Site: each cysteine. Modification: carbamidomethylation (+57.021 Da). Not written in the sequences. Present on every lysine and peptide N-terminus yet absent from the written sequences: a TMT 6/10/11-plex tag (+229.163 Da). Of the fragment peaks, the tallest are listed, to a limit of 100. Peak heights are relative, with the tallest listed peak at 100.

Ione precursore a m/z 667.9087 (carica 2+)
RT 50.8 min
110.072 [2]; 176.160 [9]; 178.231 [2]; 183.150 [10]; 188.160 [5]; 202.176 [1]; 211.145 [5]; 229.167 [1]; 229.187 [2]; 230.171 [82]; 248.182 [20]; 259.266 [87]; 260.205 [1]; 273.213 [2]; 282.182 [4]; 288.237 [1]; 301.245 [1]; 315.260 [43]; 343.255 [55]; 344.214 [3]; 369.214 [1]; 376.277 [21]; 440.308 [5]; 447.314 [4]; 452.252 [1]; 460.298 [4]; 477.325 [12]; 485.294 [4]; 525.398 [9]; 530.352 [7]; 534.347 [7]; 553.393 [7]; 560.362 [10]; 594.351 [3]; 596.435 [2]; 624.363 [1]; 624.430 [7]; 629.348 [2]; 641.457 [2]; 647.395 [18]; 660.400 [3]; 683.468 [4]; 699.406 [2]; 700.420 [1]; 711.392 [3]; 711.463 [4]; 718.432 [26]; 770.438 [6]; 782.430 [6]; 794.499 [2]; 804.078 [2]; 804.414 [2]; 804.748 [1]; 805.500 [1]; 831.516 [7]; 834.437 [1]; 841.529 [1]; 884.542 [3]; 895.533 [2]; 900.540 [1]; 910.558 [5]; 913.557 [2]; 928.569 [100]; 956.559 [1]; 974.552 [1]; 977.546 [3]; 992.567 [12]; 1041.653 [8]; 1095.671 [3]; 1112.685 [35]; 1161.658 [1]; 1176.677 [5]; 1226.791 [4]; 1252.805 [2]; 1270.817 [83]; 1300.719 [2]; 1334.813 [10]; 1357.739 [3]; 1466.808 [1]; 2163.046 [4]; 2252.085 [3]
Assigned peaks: cleaved tag at 230.171, internal PIA at 282.182, a_1 at 315.260, b_1 at 343.255, internal PIAS at 369.214, y_1 at 376.277, b_2 at 440.308, y_2-NH3 at 460.298, y_2 at 477.325, a_3 at 525.398, b_3 at 553.393, y_3-CH4SO at 560.362, a_4 at 596.435, y_3 at 624.363, b_4 at 624.430, y_4-CH4SO at 647.395, a_5 at 683.468, y_4 at 711.392, b_5 at 711.463, y_5-CH4SO at 718.432, y_5 at 782.430, b_6-CH4SO at 794.499, y_6-CH4SO at 831.516, y_7-CH4SO at 928.569, y_7-H2O at 974.552, y_7 at 992.567, p at 1334.813
Putative peptide: LPIASM(ox)TK
Chance of being right: 0.99
Modifications: oxidation on M6; Elemental formula: C54[13C]8H109N11[15N]2O16S; Monoisotopic mass: 1333.8045 Da; Precursor error: -1.2 ppm; Bonds covered: 7 of 7; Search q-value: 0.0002; Source protein: D-alanyl-D-alanine carboxypeptidase DacA (dacA, P08750); Position in protein: 63-70; Neutral mass: 1333.803 Da

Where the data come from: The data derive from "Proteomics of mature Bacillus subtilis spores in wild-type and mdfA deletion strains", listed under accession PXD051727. Derived from Bacillus subtilis PY79. Sample conditions: strain: PY79; material: mature spores; extract: high pH reversed-phase peptide fraction; fraction: 7. The proteins were cleaved with trypsin. The peptides were measured on Orbitrap Fusion.